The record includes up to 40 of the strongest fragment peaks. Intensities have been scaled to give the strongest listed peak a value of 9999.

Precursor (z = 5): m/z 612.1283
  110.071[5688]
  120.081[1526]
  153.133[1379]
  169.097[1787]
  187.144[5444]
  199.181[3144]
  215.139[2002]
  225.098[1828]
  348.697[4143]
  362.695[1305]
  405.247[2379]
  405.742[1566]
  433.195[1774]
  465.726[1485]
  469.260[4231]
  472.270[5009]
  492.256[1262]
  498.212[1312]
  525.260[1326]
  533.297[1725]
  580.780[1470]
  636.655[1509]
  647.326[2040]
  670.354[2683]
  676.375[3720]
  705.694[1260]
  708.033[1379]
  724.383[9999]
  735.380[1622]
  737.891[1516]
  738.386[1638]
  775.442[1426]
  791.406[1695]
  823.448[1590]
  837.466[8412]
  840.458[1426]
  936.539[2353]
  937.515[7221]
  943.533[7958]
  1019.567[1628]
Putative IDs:
1. LLSHC(cam)LLVTLASHHPADFTPAVHASLDK(+6) (confidence 0.90)
Mods: carbamidomethylation on C5 and a heavy SILAC label on K28
Chemical formula: C131[13C]6H216N38O39S
Theoretical neutral mass: 3055.6009 Da
Mass error: +1.4 ppm
Backbone bonds with an ion: 9 of 27
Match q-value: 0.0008
Order not shown by the fragments: L1-L6, T9-H14, A16-T19, P20-A21, H23-D27
Peak identities:
  110.071[5688] Imm-H
  120.081[1526] Imm-F
  153.133[1379] y1
  169.097[1787] int PA
  187.144[5444] int TL-CO
  199.181[3144] a2
  215.139[2002] int TL
  225.098[1828] int SH
  348.697[4143] ?
  362.695[1305] b6(2+)
  405.247[2379] ?
  405.742[1566] ?
  433.195[1774] int ASHH
  465.726[1485] ?
  469.260[4231] ?
  472.270[5009] y9(2+)
  492.256[1262] y14(3+)
  498.212[1312] int LSHC(cam)
  525.260[1326] ?
  533.297[1725] ?
  580.780[1470] ?
  636.655[1509] ?
  647.326[2040] ?
  670.354[2683] ?
  676.375[3720] y6
  705.694[1260] ?
  708.033[1379] ?
  724.383[9999] b6
  735.380[1622] ?
  737.891[1516] y14(2+)
  738.386[1638] y14(2+) 13C
  775.442[1426] y7
  791.406[1695] ?
  823.448[1590] ?
  837.466[8412] b7
  840.458[1426] b15(2+)
  936.539[2353] b8
  937.515[7221] ?
  943.533[7958] y9
  1019.567[1628] b9-H2O

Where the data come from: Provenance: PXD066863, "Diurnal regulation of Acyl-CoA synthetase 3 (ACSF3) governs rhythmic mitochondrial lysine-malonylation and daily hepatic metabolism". The sample comes from Mus musculus. Conditions of this sample: material: liver; genotype: Acsf3 knockdown (sh-Acsf3); time: 21 hour; extract: anti-malonyl-lysine antibody enrichment; spike-in: heavy SILAC liver reference mix. Proteolysis: trypsin. The instrument was Orbitrap Exploris 480, and the fragmentation method was HCD.